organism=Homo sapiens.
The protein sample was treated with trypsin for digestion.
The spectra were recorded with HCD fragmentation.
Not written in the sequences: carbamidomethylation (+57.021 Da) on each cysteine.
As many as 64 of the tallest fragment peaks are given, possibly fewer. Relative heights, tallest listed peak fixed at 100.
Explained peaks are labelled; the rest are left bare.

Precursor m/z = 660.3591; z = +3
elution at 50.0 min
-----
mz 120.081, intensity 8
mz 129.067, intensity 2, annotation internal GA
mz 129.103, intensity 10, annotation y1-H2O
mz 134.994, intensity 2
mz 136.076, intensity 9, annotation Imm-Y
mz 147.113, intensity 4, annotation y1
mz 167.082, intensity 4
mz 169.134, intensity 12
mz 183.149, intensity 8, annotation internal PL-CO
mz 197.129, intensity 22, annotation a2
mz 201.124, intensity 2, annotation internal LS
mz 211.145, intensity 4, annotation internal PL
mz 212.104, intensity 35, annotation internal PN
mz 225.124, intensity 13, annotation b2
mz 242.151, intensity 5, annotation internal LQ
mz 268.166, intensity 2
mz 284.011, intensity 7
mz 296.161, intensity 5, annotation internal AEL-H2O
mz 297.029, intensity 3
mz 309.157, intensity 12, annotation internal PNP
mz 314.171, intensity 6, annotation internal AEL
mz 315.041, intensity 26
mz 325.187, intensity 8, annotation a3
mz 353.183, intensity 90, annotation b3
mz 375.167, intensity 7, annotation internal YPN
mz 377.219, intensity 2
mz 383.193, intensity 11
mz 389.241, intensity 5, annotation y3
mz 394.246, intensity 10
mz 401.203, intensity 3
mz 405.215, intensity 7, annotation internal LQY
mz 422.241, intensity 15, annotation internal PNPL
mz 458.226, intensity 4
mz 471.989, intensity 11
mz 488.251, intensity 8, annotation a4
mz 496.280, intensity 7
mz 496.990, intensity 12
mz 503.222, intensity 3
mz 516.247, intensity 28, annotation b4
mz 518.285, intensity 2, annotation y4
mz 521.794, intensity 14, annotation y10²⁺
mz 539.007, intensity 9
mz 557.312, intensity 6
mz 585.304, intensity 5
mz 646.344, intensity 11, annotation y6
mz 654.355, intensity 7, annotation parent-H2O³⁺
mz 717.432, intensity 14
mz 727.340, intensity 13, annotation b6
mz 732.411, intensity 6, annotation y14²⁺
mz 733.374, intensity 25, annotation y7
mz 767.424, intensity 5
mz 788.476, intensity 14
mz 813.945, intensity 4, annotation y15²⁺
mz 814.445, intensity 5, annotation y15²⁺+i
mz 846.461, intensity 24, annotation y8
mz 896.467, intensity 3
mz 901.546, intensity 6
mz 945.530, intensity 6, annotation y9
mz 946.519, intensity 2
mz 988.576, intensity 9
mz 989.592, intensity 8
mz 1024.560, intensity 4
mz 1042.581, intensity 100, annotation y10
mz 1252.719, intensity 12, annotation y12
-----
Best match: (-17.03)-QLQYPNPLPVLSGAELEK - 99%
Elemental formula: C91H143N21O28
Matched intensity: 72%
Backbone bonds with an ion: 12 of 17
Species: Homo sapiens
Residues the ladder does not order: Q1-L2, P5-N6, P7-L8, G13-A14, L16-E17